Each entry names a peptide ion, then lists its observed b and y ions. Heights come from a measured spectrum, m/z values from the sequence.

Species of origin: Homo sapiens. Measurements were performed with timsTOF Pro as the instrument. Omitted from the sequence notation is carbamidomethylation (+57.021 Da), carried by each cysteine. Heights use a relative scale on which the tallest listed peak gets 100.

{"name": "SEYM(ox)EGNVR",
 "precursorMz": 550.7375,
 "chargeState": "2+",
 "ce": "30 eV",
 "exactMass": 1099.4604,
 "mz": [388.2303, 445.2518, 527.1806, 574.2944, 721.3298, 884.3931],
 "I": [40, 42, 39, 100, 29, 54],
 "assignment": ["y3", "y4", "b4", "y5", "y6", "y7"]}

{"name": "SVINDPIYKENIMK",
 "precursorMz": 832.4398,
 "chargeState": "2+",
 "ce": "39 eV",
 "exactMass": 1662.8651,
 "mz": [529.2617, 634.3229, 739.3985, 762.4178, 902.4618, 925.4811, 1030.5568, 1038.5652, 1135.6180, 1273.6423],
 "I": [100, 79, 48, 88, 10, 61, 57, 33, 41, 23],
 "assignment": ["b5", "y5", "b7", "y6", "b8", "y7", "b9", "y8", "y9", "b11"]}

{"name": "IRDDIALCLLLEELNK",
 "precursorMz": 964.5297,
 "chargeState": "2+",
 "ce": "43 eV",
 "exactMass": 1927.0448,
 "mz": [503.2824, 613.3304, 684.3675, 745.4091, 797.4516, 858.4931, 957.4822, 971.5771, 1183.6504, 1296.7344],
 "I": [85, 76, 64, 64, 72, 32, 32, 100, 62, 80],
 "assignment": ["y4", "b5", "b6", "y6", "b7", "y7", "b8", "y8", "b10", "b11"]}

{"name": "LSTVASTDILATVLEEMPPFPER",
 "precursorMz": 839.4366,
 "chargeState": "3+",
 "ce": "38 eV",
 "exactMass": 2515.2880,
 "mz": [401.2143, 437.2180, 472.2766, 645.3355, 742.3882, 775.3832, 871.4633, 873.4287, 888.4673, 1002.4713, 1131.5139],
 "I": [73, 48, 53, 100, 76, 59, 54, 39, 34, 26, 30],
 "assignment": ["y3", "y7++", "b5", "y5", "y6", "b8", "y15++", "y7", "b9", "y8", "y9"]}

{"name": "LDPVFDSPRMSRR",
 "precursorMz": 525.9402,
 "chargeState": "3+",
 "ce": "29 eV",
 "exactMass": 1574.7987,
 "mz": [229.1183, 353.2005, 514.2640, 549.2926, 576.2905, 579.7842, 623.3002, 674.3511, 701.3508, 705.3937, 731.8646, 871.4196, 1027.5208, 1158.5612],
 "I": [11, 24, 40, 30, 19, 21, 18, 56, 5, 12, 100, 13, 14, 7],
 "assignment": ["b2", "y5++", "b9++", "y4", "y9++", "b10++", "b11++", "y11++", "b12++", "y5", "y12++", "b8", "b9", "b10"]}

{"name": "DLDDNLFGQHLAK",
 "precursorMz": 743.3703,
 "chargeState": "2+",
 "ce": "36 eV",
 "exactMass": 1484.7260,
 "mz": [331.2340, 344.1452, 459.1722, 468.2929, 573.2151, 596.3515, 653.3729, 686.2991, 800.4413, 833.3676, 890.3890, 913.5254, 1027.5684, 1142.5953, 1257.6222, 1268.5906],
 "I": [54, 56, 44, 28, 100, 50, 67, 26, 84, 41, 33, 39, 32, 30, 53, 21],
 "assignment": ["y3", "b3", "b4", "y4", "b5", "y5", "y6", "b6", "y7", "b7", "b8", "y8", "y9", "y10", "y11", "b11"]}

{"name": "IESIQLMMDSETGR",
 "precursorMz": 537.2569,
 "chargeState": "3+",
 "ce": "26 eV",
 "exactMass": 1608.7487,
 "mz": [520.2310, 549.2627, 640.8023, 748.8396, 815.4332, 1061.5006, 1277.5752],
 "I": [92, 76, 100, 96, 47, 34, 57],
 "assignment": ["y9++", "y5", "y11++", "y13++", "b7", "b9", "b11"]}

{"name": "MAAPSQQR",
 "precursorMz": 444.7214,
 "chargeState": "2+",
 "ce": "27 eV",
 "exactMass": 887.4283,
 "mz": [303.1775, 431.2361, 518.2681, 615.3209, 686.3580, 757.3951],
 "I": [92, 54, 98, 69, 55, 100],
 "assignment": ["y2", "y3", "y4", "y5", "y6", "y7"]}

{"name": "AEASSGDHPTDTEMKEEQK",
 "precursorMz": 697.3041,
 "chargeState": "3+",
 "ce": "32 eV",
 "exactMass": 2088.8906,
 "mz": [272.1241, 275.1714, 359.1561, 396.6996, 404.2140, 511.7448, 533.2566, 585.2389, 649.7602, 661.3515, 668.3085, 736.8380, 755.2955, 792.3920, 794.3514, 822.8621, 852.3483, 866.3782, 908.3705, 909.8942, 921.4346, 945.4127, 953.3959, 1009.9340, 1022.4823, 1068.4229, 1137.5093, 1238.5569, 1298.5132, 1335.6096],
 "I": [24, 28, 39, 30, 16, 35, 26, 18, 32, 31, 30, 21, 22, 11, 7, 23, 14, 35, 17, 22, 26, 100, 27, 24, 15, 22, 11, 13, 2, 13],
 "assignment": ["b3", "y2", "b4", "y6++", "y3", "y8++", "y4", "b12++", "b13++", "y5", "y11++", "y12++", "b8", "y6", "y13++", "y14++", "b9", "y15++", "b17++", "y16++", "y7", "y17++", "b10", "y18++", "y8", "b11", "y9", "y10", "b13", "y11"]}

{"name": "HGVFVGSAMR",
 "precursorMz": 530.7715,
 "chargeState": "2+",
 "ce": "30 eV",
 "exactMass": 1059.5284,
 "mz": [195.0876, 294.1561, 377.1966, 441.2245, 464.2286, 521.2501, 540.2929, 597.3143, 620.3185, 684.3464, 755.3835, 767.3868, 866.4553, 923.4767],
 "I": [3, 12, 17, 13, 16, 34, 11, 11, 27, 5, 19, 100, 42, 66],
 "assignment": ["b2", "b3", "y3", "b4", "y4", "y5", "b5", "b6", "y6", "b7", "b8", "y7", "y8", "y9"]}

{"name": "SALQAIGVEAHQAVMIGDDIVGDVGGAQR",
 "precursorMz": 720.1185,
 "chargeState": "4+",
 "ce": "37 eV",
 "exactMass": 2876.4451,
 "mz": [272.1605, 431.2361, 488.2576, 587.3260, 702.3529, 740.4301, 759.3744, 858.4428],
 "I": [20, 16, 18, 23, 19, 24, 100, 19],
 "assignment": ["b3", "y4", "y5", "y6", "y7", "b8", "y8", "y9"]}

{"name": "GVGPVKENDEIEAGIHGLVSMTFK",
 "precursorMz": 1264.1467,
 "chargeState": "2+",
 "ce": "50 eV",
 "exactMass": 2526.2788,
 "mz": [410.2398, 526.2694, 613.3014, 896.4472, 1267.6165, 1631.8462, 1645.8180],
 "I": [100, 52, 34, 26, 16, 35, 36],
 "assignment": ["b5", "y4", "y5", "b9", "b12", "y15", "b16"]}

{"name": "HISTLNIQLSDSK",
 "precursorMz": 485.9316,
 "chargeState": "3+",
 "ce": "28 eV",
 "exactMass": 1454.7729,
 "mz": [234.1448, 251.1503, 339.1768, 436.2038, 439.2299, 509.2824, 549.2878, 552.3140, 666.3569, 677.3464, 779.4410, 790.4305],
 "I": [20, 35, 31, 47, 25, 32, 100, 51, 41, 27, 19, 17],
 "assignment": ["y2", "b2", "y6++", "y4", "b4", "y9++", "y5", "b5", "b6", "y6", "b7", "y7"]}